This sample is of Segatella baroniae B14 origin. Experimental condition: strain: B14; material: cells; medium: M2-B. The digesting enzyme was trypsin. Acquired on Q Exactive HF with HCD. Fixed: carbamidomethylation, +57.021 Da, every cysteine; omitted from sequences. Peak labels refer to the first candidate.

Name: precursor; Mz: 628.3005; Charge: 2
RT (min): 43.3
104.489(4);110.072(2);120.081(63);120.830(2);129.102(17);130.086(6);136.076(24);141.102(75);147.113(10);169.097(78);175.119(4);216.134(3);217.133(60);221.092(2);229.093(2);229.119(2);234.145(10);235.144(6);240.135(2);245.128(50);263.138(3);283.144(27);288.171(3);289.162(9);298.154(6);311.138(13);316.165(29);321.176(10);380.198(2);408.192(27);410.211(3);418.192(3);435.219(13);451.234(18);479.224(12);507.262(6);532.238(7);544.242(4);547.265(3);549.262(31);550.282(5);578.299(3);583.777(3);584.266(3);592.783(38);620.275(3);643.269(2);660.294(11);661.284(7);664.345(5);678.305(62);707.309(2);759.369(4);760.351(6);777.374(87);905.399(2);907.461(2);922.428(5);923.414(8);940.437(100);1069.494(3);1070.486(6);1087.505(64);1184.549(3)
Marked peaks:
* 147.113 = y1+ +K
* 234.145 = y2+ +S
* 321.176 = y3+ +S
* 435.219 = y4+ +N
* 549.262 = y5+ +N
* 678.305 = y6+ +E
* 777.374 = y7+ +V
* 940.437 = y8+ +Y
* 1087.505 = y9+ +F
* 1184.549 = y10+ +P
* 592.783 = y10++
* 169.097 = b2+ +AP
* 316.165 = b3+ +F
* 479.224 = b4+ +Y
* 578.299 = b5+ +V
* 129.102 = y1-H2O+
* 130.086 = y1-NH3+
* 216.134 = y2-H2O+
* 418.192 = y4-NH3+
* 532.238 = y5-NH3+
* 660.294 = y6-H2O+
* 661.284 = y6-NH3+
* 759.369 = y7-H2O+
* 760.351 = y7-NH3+
* 922.428 = y8-H2O+
* 923.414 = y8-NH3+
* 1069.494 = y9-H2O+
* 1070.486 = y9-NH3+
* 583.777 = y10-H2O++
* 584.266 = y10-NH3++
* 298.154 = b3-H2O+
* 141.102 = a2+
* 288.171 = a3+
* 451.234 = a4+
* 217.133 = internal PF-CO
* 229.093 = internal NN
* 229.119 = internal VE
* 235.144 = internal YV-CO
* 245.128 = internal PF
* 263.138 = internal YV
* 283.144 = internal FY-CO
* 311.138 = internal FY
* 408.192 = internal PFY
* 410.211 = internal FYV
* 507.262 = internal PFYV
* 120.081 = imm F
* 136.076 = imm Y
Suggested sequence: APFYVENNSSK, probability 99%
Modified residues: none
Formula: C56H82N14O19
Calculated mass: 1254.5881 Da
Precursor mass error: -1.3 ppm
Protein's organism: Segatella baroniae
Order taken from the database: none